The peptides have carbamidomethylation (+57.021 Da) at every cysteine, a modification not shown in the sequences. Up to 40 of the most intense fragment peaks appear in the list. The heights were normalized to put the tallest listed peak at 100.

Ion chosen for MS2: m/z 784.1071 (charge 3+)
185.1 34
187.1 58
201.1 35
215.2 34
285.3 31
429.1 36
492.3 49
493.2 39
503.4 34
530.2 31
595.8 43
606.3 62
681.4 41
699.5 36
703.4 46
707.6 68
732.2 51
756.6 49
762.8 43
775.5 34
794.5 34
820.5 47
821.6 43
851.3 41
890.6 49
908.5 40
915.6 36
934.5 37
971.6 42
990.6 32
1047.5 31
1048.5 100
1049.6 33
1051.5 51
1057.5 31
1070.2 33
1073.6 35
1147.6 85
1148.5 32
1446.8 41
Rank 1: ITPPANIIIGNVVDLSETIGWK
Conf.: 90%
Modified residues: none
Chemical formula: C108H176N26O32
Precursor error: +2.2 ppm
Share of listed intensity explained: 35%
Protein match: uroporphyrinogen-III C-methyltransferase (Nmar_0492, A9A1A2)
Organism: Nitrosopumilus maritimus
Neutral mass: 2349.299 Da
Labelled peaks:
1048.5: y9
1147.6: y10
707.6: b7
187.1: a2
820.5: b8 or y7
971.6: y18²⁺
915.6: b9-H2O or b18-H2O²⁺
503.4: y4
215.2: b2
1049.6: y9+i
990.6: b10
1148.5: y10+i

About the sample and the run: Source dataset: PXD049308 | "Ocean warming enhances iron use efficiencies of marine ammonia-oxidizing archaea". Sample origin: Nitrosopumilus maritimus SCM1. Recorded for this sample: strain: SCM1; material: whole cells; medium: trace metal clean medium with 1 mM ammonia. enzyme=trypsin. The instrument in this experiment was Orbitrap Fusion. Fragment tolerance: 0.5 m/z.